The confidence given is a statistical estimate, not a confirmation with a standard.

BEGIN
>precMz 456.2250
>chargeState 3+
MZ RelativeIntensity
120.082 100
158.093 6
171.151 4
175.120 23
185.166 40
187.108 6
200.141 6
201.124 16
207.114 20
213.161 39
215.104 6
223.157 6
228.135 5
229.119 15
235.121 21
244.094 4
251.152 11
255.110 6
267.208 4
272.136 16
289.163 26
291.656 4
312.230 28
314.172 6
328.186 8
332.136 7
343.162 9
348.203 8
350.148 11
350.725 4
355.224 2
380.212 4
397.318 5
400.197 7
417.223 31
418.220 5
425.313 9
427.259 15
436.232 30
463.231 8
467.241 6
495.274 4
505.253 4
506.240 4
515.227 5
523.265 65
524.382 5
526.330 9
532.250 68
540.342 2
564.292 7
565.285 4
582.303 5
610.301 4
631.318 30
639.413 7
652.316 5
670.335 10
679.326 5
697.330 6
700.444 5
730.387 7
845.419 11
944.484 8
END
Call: DPHLFSFSFNR
P(correct): 99%
Molecular formula: C64H87N17O17 | Mass error: +4.8 ppm | Order taken from the database: D1-H3
Fragment ions:
mz,ion
120.082,immonium F
523.265,y4
436.232,y3
289.163,y2
175.120,y1
272.136,y2-NH3
350.148,b3
670.335,y5
348.203,PHL internal
463.231,b4
332.136,b3-H2O
158.093,y1-NH3
697.330,b6
679.326,b6-H2O
582.303,a5
418.220,y3-H2O
652.316,y5-H2O
495.274,PHLF internal
505.253,y4-H2O
506.240,y4-NH3
610.301,b5

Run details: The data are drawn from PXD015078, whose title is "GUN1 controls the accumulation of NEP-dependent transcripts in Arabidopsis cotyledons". Taxonomy: Arabidopsis thaliana. enzyme=trypsin. Instrument = Q Exactive.